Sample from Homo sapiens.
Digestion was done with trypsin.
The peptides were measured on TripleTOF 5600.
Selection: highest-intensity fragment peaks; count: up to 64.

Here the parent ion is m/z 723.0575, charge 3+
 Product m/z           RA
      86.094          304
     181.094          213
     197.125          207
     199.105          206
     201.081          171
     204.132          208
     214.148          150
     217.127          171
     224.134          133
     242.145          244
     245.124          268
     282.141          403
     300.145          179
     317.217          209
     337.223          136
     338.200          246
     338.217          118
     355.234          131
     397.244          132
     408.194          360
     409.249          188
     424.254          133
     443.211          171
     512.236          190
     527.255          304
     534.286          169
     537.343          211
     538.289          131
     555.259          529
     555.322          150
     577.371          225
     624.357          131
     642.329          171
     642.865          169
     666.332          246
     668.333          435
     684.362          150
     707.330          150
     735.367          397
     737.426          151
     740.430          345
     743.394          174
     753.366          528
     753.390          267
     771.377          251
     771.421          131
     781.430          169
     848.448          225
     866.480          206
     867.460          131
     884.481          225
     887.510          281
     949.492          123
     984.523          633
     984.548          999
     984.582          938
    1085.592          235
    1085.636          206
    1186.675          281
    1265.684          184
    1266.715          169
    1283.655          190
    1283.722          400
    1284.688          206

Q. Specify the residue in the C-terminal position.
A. Lysine, i.e. K.

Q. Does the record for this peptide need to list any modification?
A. No, there is none to report.

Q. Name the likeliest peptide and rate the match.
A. QLLAEESLPTTPFYFILGK, 99%

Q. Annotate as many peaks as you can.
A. [(86.09, "immonium L/I"), (204.13, "y2"), (242.15, "b2"), (317.22, "y3"), (337.22, "b3-H2O"), (355.23, "b3"), (408.19, "internal-PFY"), (409.25, "b4-NH3"), (443.21, "internal-LAEE"), (538.29, "b5-NH3"), (555.26, "internal-PFYF"), (555.32, "b5"), (577.37, "y5"), (684.36, "b6"), (740.43, "y6"), (743.39, "a7"), (753.37, "b7-H2O"), (771.38, "b7"), (781.43, "internal-PFYFIL"), (867.46, "b8-NH3"), (884.48, "b8"), (887.51, "y7"), (984.55, "y8"), (1085.59, "y9"), (1265.68, "y11-H2O"), (1283.72, "y11")]